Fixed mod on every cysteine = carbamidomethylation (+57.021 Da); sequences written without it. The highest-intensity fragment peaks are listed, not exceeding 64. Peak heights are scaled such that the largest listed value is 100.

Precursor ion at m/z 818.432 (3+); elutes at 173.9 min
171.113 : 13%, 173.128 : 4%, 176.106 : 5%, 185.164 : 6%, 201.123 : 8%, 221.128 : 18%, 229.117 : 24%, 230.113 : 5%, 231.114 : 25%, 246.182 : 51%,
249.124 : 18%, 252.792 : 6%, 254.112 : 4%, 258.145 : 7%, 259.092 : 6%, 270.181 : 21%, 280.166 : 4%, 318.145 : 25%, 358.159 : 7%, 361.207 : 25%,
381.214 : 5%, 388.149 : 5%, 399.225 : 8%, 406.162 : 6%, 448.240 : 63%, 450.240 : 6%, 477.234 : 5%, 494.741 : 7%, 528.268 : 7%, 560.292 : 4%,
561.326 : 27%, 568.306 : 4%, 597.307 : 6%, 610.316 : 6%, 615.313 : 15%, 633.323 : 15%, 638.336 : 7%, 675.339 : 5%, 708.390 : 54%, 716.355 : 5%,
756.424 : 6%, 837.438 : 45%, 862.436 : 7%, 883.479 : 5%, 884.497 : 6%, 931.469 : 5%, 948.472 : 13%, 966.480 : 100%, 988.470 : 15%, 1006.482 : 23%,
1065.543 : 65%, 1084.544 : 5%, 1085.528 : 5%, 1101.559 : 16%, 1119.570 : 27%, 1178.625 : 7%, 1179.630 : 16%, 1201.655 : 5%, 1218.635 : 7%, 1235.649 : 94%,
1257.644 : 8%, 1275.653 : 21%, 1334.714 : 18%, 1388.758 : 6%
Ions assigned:
  246.18 y2 +VK
  361.21 y3 +D
  448.24 y4 +S
  561.33 y5 +I
  708.39 y6 +F
  837.44 y7 +E
  966.48 y8 +E
  1065.54 y9 +V
  1178.63 y10 +L
  1235.65 y11 +G
  1334.71 y12 +V
  249.12 b2 +FT
  633.32 b6
  862.44 b8 +TQ
  1006.48 b10 +SG
  1119.57 b11 +L
  1218.64 b12 +V
  1275.65 b13 +G
  1388.76 b14 +L
  948.47 y8-H2O
  231.11 b2-H2O
  318.15 b3-H2O
  615.31 b6-H2O
  716.36 b7-H2O
  988.47 b10-H2O
  1101.56 b11-H2O
  1257.64 b13-H2O
  221.13 a2
  171.11 int(GL)
  173.13 int(SL-CO)
  201.12 int(SL)
  229.12 int(VE)
  230.11 int(TQ)
  258.15 int(SGL)
  259.09 int(EE)
  270.18 int(GLV)
  358.16 int(VEE)
  388.15 int(EEF-H2O)
  399.23 int(PSLT)
  406.16 int(EEF)
  477.23 int(EFIS)
Possible sequences:
* FTSPSLTQSGLVGLVEEFISDVK, probability 0.99
Mods: none | Molecular formula: C111H177N25O37 | Share of listed intensity explained: 87% | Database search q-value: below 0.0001 | Protein: carbonyl reductase (NADPH) (NEMVEDRAFT_v1g238099, A7RGK5) | Residues: 158-180 | Measured neutral mass: 2452.274 Da

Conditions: Organism of origin: Nematostella vectensis. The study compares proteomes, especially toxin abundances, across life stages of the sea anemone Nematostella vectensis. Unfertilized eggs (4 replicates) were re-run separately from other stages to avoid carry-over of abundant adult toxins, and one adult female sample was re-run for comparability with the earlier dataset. The proteins were cleaved with trypsin. Spectra were acquired by HCD fragmentation; the instrument was Q Exactive.